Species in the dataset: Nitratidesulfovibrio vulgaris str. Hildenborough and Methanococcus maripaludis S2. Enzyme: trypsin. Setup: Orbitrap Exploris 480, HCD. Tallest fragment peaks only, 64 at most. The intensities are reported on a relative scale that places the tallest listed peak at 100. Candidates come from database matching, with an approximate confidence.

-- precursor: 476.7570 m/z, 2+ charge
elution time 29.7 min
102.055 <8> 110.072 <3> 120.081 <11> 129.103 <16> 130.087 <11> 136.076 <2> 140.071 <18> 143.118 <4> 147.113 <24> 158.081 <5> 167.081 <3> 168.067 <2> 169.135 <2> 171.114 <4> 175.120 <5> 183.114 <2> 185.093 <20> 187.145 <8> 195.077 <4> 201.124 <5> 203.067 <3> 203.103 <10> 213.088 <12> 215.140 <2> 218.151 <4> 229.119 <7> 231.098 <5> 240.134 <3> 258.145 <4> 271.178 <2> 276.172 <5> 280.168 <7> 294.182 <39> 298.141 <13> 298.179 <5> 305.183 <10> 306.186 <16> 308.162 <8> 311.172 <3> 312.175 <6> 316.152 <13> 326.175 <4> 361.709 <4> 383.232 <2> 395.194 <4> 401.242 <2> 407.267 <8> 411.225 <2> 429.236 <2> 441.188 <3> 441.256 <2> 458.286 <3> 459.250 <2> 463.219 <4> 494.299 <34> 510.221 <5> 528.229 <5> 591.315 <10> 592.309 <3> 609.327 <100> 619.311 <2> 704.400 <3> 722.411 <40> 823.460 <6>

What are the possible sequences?
ETIDSLFK
ID confidence: 99%

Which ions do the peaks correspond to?
a1 (102.055); imm F (120.081); y1-H2O (129.103); y1-NH3 (130.087); y1 (147.113); internal SL-H2O (183.114); internal TI-CO (187.145); internal SL (201.124); internal DS (203.067); a2 (203.103); b2-H2O (213.088); internal TI (215.140); internal ID (229.119); b2 (231.098); y2-H2O (276.172); y2 (294.182); internal IDS-H2O (298.141); internal IDS (316.152); b3-H2O (326.175); y6^2 (361.709); y3 (407.267); internal IDSL (429.236); internal DSLF (463.219); y4 (494.299); b5-H2O (528.229); y5-H2O (591.315); y5 (609.327); y6-H2O (704.400); y6 (722.411); y7 (823.460)